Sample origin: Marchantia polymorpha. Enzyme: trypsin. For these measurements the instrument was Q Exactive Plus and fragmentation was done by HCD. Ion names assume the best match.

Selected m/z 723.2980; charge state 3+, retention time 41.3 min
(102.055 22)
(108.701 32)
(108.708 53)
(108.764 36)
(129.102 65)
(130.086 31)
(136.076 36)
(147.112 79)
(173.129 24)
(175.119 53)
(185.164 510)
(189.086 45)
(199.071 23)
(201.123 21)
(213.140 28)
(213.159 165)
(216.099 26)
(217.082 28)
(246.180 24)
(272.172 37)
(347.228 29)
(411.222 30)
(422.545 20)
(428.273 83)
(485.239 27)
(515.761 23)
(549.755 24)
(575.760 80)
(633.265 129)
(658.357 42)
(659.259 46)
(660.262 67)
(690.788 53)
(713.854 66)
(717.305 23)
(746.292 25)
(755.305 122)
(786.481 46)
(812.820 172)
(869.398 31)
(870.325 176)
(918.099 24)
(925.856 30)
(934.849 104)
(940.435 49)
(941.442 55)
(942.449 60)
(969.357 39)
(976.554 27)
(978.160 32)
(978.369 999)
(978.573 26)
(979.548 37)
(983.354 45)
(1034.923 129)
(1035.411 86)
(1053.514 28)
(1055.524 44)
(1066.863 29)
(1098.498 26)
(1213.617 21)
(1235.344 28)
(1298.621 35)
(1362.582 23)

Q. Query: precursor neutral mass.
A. From (m/z − 1.00728) × 3 we get 2166.872 Da.

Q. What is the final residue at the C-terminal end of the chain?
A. Arginine (R)

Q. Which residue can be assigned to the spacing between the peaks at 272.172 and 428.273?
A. Between the peaks lies a gap of 156.101, matching arginine (R), for which the residue mass is 156.101.

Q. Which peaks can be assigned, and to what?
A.
175.119  y1 +R
272.172  y2 +P
428.273  y3 +R
575.760  y9^2
633.265  y10^2 +D
690.788  y11^2 +D
755.305  y12^2 +E
812.820  y13^2 +D
870.325  y14^2 +D
934.849  y15^2 +E
978.369  y16^2 +S
1034.923  y17^2 +L
213.159  b2 +VL
746.292  y12-H2O^2
925.856  y15-H2O^2
969.357  y16-H2O^2
411.222  b4-H2O
185.164  a2
717.305  precursor-H2O^3
173.129  LS-CO internal
189.086  SE-CO internal
199.071  SE-H2O internal
201.123  LS internal
217.082  SE internal
102.055  E immonium
136.076  Y immonium

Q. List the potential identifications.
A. VLSEDDEDDEEEYGDRPR (confidence 90%)

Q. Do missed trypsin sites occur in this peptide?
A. Zero.

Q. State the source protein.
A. BHLH domain-containing protein (AXG93_1154s2110, A0A176WTB0), residues 325 to 342; the same sequence is also encoded elsewhere (other genes: 1).

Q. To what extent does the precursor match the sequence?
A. m/z calculated: 723.3015. Resulting error: -4.8 ppm.